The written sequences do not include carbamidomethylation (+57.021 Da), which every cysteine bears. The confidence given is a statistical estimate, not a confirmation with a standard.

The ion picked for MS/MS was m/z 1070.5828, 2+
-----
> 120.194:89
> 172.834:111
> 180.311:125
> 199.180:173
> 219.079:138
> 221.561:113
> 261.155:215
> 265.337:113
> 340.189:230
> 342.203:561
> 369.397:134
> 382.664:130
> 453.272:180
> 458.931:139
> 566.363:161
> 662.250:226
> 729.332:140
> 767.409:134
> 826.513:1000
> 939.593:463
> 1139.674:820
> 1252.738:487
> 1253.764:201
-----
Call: IIDMSDNVIAELPLELINK
Certainty: probable, 90%
Other possibilities: none found
Modifications: none | Elemental formula: C95H162N22O31S | Calculated monoisotopic mass: 2139.1497 Da | Share of listed intensity explained: 70% | Bonds covered: 6 of 18
Annotated peaks:
ion	m/z
y(2)+	261.155
y(7)+	826.513
y(8)+	939.593
y(10)+	1139.674
y(11)+	1252.738
b(3)+	342.203
a(2)+	199.180
int. MS	219.079
int. ELP	340.189
int. ELPL	453.272

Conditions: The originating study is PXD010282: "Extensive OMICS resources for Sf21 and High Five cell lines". Species listed for the study: Spodoptera frugiperda and Trichoplusia ni. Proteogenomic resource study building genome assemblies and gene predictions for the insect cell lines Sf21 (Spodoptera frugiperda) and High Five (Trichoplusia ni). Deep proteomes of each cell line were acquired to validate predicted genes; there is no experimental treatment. Sample details: strain: High Five; material: cells; extract: tryptic peptides, high pH reversed-phase prefractionated; method: MaxQuant Andromeda peak list, HCD FTMS. Protein digestion was performed with trypsin. The peak lists were processed by MaxQuant, which moves fragments of known charge to their 1+ m/z.